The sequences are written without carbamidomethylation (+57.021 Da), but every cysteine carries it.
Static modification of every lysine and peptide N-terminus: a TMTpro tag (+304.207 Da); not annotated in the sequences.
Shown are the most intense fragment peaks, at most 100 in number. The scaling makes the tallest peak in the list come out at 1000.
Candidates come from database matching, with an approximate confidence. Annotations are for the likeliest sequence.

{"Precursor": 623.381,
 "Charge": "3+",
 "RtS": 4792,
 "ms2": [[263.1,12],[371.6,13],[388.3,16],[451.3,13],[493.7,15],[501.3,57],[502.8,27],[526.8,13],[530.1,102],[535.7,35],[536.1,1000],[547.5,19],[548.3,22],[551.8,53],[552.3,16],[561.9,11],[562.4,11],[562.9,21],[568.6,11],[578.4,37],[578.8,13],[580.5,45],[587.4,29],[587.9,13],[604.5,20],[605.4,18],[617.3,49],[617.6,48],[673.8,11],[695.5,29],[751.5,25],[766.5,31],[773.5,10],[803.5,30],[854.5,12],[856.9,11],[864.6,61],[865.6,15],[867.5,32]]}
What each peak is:
y3 695.5
y4 766.5
y5 867.5
y6²⁺ 502.8
b4 751.5
b5 864.6
b6²⁺ 501.3
b7²⁺ 551.8
b8²⁺ 587.4
b9²⁺ 803.5
b9³⁺ 536.1
b8-H2O²⁺ 578.4
b9-H2O³⁺ 530.1
b5 iso1 865.6
Top hit: YVALIHTAKPF (prob. 99%)
Elemental formula: C78[13C]14H144N16[15N]4O20 | Intensity explained: 76% | Backbone bonds with an ion: 6 of 10 | Protein: Oligopeptide ABC transporter, periplasmic oligopeptide-binding protein OppA (KY5_5630, A0A291QGG7) | Residues: 328-338 | Cleavage: one end was not made by the enzyme

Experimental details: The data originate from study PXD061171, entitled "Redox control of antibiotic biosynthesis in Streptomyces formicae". The sample derives from Streptomyces formicae. Sample details: material: whole-cell biomass; medium: SFM agar; time: 5 days growth. Proteins were cut into peptides with trypsin. The instrument in this experiment was Orbitrap Eclipse; ions were fragmented by CID. Fragments were measured at unit resolution, so match them within 0.5 m/z.